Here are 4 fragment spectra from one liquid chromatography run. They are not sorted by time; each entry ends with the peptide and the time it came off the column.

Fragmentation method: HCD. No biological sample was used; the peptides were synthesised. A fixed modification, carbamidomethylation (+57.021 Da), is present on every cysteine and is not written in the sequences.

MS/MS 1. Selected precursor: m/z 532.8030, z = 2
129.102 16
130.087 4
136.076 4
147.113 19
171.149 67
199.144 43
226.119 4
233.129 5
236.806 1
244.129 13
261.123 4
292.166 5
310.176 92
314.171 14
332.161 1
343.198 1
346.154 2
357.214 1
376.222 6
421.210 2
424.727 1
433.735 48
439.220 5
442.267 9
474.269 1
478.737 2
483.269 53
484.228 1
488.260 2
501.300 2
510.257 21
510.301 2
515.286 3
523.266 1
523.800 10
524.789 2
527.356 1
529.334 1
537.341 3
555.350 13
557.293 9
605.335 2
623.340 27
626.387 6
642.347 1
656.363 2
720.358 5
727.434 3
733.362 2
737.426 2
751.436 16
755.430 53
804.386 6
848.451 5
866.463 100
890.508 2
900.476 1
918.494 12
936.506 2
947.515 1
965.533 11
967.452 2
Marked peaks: 129.10 = y1-18, 130.09 = y1-17, 136.08 = imm. Y, 147.11 = y1, 171.15 = a2, 199.14 = b2, 244.13 = internal DK, 292.17 = y2-18, 310.18 = y2, 314.17 = b3, 343.20 = internal VDK, 357.21 = internal DKI, 376.22 = y6^2+, 421.21 = y3-18, 424.73 = y7-18^2+, 433.74 = y7^2+, 439.22 = y3, 442.27 = b4, 474.27 = y8-18^2+, 483.27 = y8^2+, 510.26 = y4, 523.80 = precursor-18^2+, 527.36 = a5, 537.34 = b5-18, 555.35 = b5, 605.34 = y5-18, 623.34 = y5, 626.39 = b6, 727.43 = a7, 737.43 = b7-18, 751.44 = y6, 755.43 = b7, 848.45 = y7-18, 866.46 = y7, 900.48 = b8-18, 918.49 = b8, 947.52 = y8-18, 965.53 = y8
Suggested sequence: VVDKIAEYK 0.99
Elution time: 20.7 minutes

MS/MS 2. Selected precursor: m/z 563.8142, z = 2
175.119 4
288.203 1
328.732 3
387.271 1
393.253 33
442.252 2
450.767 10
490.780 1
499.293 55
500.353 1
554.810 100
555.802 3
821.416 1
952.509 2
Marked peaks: 175.12 = y1, 288.20 = y2, 328.73 = y5^2+, 387.27 = y3, 393.25 = y6^2+, 442.25 = y7-17^2+, 450.77 = y7^2+, 490.78 = y8-17^2+, 499.29 = y8^2+, 500.35 = y4, 554.81 = precursor-18^2+, 821.42 = b7-18, 952.51 = b8
Suggested sequence: EPDERIVLR 0.99
Elution time: 26.0 minutes

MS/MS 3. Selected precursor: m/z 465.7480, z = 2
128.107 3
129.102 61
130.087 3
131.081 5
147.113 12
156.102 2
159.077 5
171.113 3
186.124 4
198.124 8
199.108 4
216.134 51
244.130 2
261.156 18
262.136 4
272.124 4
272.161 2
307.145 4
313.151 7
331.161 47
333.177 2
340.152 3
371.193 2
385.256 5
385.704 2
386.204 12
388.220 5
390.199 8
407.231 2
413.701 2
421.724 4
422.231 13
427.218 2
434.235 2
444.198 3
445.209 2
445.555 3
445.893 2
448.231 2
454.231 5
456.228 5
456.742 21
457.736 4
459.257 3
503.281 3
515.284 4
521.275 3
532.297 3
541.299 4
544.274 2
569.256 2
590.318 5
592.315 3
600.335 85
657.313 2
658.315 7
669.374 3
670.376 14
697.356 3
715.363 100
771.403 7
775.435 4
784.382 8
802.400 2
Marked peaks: 129.10 = y1-18, 130.09 = y1-17, 147.11 = y1, 171.11 = internal LG, 198.12 = b2-18, 199.11 = b2-17, 216.13 = b2, 244.13 = y2-18, 313.15 = b3-18, 331.16 = b3, 333.18 = y3, 390.20 = y4, 422.23 = y8^2+, 454.23 = internal PLGAD, 456.74 = precursor-18^2+, 503.28 = y5, 541.30 = b5, 600.34 = y6, 697.36 = y7-18, 715.36 = y7, 784.38 = b8
Suggested sequence: SKDPLGADK 0.99
Elution time: 25.0 minutes

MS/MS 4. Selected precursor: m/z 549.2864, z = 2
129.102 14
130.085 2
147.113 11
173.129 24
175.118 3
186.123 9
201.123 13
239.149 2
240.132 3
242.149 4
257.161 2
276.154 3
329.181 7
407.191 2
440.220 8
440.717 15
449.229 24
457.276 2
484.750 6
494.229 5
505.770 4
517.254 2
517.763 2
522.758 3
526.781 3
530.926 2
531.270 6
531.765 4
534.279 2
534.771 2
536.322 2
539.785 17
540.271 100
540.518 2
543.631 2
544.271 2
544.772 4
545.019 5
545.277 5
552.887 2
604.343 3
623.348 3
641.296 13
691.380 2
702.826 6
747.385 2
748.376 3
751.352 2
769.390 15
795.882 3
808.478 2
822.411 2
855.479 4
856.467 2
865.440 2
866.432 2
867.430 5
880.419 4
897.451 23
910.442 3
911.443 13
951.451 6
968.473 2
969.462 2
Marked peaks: 129.10 = y1-18, 130.09 = y1-17, 147.11 = y1, 173.13 = a2, 201.12 = b2, 242.15 = internal IQ, 257.16 = internal QK, 276.15 = y2, 329.18 = b3, 407.19 = y3, 440.22 = y7-18^2+, 440.72 = y7-17^2+, 449.23 = y7^2+, 457.28 = b4, 494.23 = y4, 505.77 = y8^2+, 540.27 = precursor-18^2+, 604.34 = b5, 641.30 = y5, 691.38 = b6, 769.39 = y6, 822.41 = b7, 880.42 = y7-17, 897.45 = y7, 951.45 = b8
Suggested sequence: SIQKFSMEK 0.99
Elution time: 22.4 minutes